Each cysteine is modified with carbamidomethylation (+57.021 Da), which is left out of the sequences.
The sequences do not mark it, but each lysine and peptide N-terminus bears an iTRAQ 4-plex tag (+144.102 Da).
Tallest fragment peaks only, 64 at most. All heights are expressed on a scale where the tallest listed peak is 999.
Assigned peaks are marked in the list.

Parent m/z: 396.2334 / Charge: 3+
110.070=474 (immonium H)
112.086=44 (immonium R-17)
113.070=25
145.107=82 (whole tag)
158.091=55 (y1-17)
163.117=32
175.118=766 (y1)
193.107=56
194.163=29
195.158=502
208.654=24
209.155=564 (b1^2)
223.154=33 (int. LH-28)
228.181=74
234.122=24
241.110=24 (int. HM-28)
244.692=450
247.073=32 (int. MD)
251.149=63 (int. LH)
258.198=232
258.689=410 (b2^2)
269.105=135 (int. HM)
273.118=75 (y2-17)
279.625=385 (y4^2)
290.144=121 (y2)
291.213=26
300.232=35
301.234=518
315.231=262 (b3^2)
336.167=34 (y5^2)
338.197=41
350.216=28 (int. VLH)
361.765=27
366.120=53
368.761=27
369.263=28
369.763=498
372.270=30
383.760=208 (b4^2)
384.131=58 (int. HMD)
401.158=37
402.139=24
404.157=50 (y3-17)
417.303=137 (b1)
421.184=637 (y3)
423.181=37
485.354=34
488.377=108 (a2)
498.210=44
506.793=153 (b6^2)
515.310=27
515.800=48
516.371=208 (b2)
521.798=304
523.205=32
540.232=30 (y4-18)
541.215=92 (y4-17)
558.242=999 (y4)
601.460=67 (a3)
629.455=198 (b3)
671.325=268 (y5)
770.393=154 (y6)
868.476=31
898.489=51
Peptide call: KVLHMDR, highly likely
Modified residues: only the fixed ones | Theoretical neutral mass: 1185.6896 Da | Cleavages seen: 6 of 6 | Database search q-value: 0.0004 | Precursor neutral mass: 1185.678 Da

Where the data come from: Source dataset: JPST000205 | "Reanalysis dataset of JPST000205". In terms of species, the sample is from Homo sapiens. iTRAQ 4-plex labelled peptides from HCT116 clones, SCX fractionation, reversed-phase LC-MS/MS on LTQ Orbitrap Velos with HCD (and CID) fragmentation. The sample: strain: HCT116; material: cells; health: colorectal cancer; itraq mix: metastatic clone (116, 117) vs non-metastatic parent clone (114, 115). Enzyme used for proteolysis: trypsin. Acquisition instrument: LTQ Orbitrap Velos.